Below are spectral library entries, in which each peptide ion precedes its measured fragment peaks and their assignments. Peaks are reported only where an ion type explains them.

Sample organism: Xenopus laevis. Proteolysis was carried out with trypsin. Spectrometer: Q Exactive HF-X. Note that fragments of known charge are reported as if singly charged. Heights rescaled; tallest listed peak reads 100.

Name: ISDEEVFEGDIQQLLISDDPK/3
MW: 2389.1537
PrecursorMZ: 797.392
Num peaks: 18
120.081 28 imm(F)
226.155 9 y2-H2O
227.175 13 internal LL
242.150 8 internal IQ
244.166 100 y2
257.124 22 internal QQ
374.116 8 internal DEE
445.192 7 b4
449.169 14 internal FEGD
461.150 29 internal SDEE
561.253 45 y5
574.234 23 b5
673.304 31 b6
674.333 37 y6
787.418 61 y7
900.504 21 y8
1028.562 25 y9
1121.461 18 b10
Match confidence: 99%

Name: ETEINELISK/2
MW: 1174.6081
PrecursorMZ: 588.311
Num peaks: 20
102.055 78 a1
129.102 75 y1-H2O
130.086 15 y1-NH3
147.113 36 y1
203.103 23 a2
213.087 42 b2-H2O
216.134 15 y2-H2O
231.097 25 b2
234.145 72 y2
339.166 10 internal EIN-H2O
342.129 25 b3-H2O
347.229 39 y3
357.177 60 internal EIN
360.139 15 b3
460.313 24 y4
470.261 21 internal INEL
703.397 100 y6
816.485 39 y7
927.505 12 y8-H2O
945.524 29 y8
Match confidence: 99%